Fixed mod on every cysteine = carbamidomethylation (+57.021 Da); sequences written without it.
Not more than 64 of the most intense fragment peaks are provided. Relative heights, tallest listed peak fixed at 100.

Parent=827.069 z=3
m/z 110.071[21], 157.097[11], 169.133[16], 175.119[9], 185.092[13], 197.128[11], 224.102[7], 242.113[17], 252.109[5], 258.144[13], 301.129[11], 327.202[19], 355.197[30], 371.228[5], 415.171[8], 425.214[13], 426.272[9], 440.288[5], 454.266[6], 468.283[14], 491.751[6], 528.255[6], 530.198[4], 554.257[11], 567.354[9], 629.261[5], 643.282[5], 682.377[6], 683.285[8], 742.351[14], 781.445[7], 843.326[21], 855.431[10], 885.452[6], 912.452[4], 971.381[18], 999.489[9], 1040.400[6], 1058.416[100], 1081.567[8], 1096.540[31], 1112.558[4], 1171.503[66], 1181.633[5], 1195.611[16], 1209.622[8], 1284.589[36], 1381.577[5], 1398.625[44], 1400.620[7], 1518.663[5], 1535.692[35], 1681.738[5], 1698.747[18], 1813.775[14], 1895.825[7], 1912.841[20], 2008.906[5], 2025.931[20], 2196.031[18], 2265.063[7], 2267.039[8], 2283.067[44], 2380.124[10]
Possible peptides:
- VPSGLIVDYHNLLSQCEESYR | 99%
Mods: only the fixed ones
Bond coverage: 17 of 20
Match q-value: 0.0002
Fragment ions: immonium H at 110.071; internal-PS-CO at 157.097; a2 at 169.133; y1 at 175.119; internal-PS at 185.092; b2 at 197.128; internal-PSG-H2O at 224.102; internal-PSG at 242.113; internal-HN at 252.109; internal-SGL at 258.144; internal-YH at 301.129; internal-PSGL at 355.197; internal-SGLI at 371.228; internal-YHN at 415.171; y3 at 425.214; a5 at 426.272; b5 at 454.266; internal-PSGLI at 468.283; internal-YHNL at 528.255; internal-DYHN at 530.198; y4 at 554.257; b6 at 567.354; b8 at 781.445; y6 at 843.326; y7 at 971.381; y8-H2O at 1040.400; y8 at 1058.416; b10 at 1081.567; y9 at 1171.503; b11 at 1195.611; y10 at 1284.589; y11 at 1398.625; y12-NH3 at 1518.663; y12 at 1535.692; y13-NH3 at 1681.738; y13 at 1698.747; y14 at 1813.775; y15-NH3 at 1895.825; y15 at 1912.841; y16-NH3 at 2008.906; y16 at 2025.931; y18 at 2196.031; y19-H2O at 2265.063; y19 at 2283.067; y20 at 2380.124

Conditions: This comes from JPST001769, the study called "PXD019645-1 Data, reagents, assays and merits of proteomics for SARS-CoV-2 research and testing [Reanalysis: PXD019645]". The proteins underwent trypsin digestion. Mass spectrometer used: Orbitrap Fusion Lumos.